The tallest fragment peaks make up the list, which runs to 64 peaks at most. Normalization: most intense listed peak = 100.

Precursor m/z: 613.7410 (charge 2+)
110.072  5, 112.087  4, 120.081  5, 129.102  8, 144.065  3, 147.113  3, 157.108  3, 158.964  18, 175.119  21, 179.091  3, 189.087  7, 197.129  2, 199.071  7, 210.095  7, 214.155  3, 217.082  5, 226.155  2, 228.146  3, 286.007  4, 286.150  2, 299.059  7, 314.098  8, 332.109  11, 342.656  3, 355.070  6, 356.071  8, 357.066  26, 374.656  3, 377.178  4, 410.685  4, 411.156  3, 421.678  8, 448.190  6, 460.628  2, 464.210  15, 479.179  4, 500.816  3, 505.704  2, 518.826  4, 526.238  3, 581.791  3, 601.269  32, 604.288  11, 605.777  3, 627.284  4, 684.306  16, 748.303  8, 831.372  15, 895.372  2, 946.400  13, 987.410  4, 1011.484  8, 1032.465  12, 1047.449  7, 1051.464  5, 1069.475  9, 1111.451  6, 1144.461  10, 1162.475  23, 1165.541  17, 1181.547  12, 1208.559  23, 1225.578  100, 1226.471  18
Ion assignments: 110.072 imm H, 112.087 imm R-NH3, 120.081 imm F, 157.108 y1-H2O, 175.119 y1, 189.087 a2, 199.071 b2-H2O, 217.082 b2, 314.098 b3-H2O, 332.109 b3, 342.656 y6-CH4SO++, 374.656 y6++, 377.178 y3, 448.190 y7++, 464.210 y4, 479.179 b4, 505.704 y8++, 601.269 y5, 684.306 y6-CH4SO, 748.303 y6, 831.372 y7-CH4SO, 895.372 y7, 946.400 y8-CH4SO, 1047.449 y9-CH4SO, 1111.451 y9, 1226.471 prec
Possible peptides: {"DTDFM[Oxidation]HSSDR": 0.99}
Modified residues: oxidation on M5; Calculated mass: 1225.4670 Da; Precursor error: +0.4 ppm; Matched intensity: 38%; Bond coverage: 8 of 9; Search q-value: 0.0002; Species: Nitrososphaera viennensis; Measured neutral mass: 1225.467 Da; Residues the ladder does not order: S8-D9

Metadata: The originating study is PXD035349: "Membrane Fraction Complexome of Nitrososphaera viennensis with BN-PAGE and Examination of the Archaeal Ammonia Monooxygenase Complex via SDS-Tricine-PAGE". organism=Nitrososphaera viennensis EN76. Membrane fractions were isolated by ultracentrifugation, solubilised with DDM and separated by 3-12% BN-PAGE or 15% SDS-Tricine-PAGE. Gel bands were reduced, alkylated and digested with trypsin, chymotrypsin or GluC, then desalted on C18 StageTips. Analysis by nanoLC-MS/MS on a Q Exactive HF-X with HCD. Sample details: strain: EN76; material: membrane fraction; medium: freshwater medium with ammonium chloride and pyruvate; setting: continuous bioreactor culture; extract: n-dodecyl-beta-D-maltoside solubilised membrane proteins, gel bands. Proteolytic enzyme: trypsin. Where isotope peaks gave a fragment's charge, it was converted to its singly charged m/z.